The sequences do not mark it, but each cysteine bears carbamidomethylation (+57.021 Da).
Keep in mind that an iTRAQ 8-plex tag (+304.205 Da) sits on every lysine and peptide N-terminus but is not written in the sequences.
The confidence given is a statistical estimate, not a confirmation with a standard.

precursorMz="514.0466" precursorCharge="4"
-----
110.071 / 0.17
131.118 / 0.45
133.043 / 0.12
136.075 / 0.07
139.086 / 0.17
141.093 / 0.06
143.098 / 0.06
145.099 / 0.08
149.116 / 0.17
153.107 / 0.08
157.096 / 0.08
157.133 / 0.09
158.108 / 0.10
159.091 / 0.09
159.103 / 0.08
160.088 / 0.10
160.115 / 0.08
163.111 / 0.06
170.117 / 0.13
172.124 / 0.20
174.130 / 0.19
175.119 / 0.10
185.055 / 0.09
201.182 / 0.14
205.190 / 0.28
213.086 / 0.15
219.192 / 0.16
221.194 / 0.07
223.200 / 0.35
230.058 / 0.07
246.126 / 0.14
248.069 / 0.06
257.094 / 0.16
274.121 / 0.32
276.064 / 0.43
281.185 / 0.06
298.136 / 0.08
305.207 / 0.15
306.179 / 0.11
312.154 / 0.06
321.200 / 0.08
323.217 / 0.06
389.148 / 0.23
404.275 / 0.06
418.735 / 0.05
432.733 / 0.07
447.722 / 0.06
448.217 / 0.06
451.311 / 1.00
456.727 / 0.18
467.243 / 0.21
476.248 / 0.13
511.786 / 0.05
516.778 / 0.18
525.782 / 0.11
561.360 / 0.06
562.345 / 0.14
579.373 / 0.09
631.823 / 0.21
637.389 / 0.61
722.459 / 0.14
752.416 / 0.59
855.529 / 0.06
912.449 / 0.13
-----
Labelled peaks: y_1 at 451.31 | y_2 at 579.37 | b_1 at 404.28 | b_5^2 at 432.73 | b_6^2 at 476.25 | b_7^2 at 525.78 | b_9^2 at 631.82 | y_2-18 at 561.36 | y_2-17 at 562.35 | b_6-18^2 at 467.24 | b_7-18^2 at 516.78 | internal-VPD at 312.15 | imm H at 110.07
Best candidate: VHGEHSVPDVIQK, 99%
Elemental formula: C77[13C]14H149N25[15N]2O26
Calculated mass: 2052.1577 Da
Precursor error: -0.2 ppm
From protein: threonine--tRNA ligase (C7M84_018032, A0A3R7QDG2)
Organism: Penaeus vannamei
Residues the ladder does not order: H2-H5, P8-D9, V10-I11

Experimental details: The sample analysed here came from Penaeus vannamei. Recorded for this sample: material: hepatopancreas; treatment: white spot syndrome virus infection; time: 12 h post infection. The proteins underwent trypsin digestion. MS used: Q Exactive HF.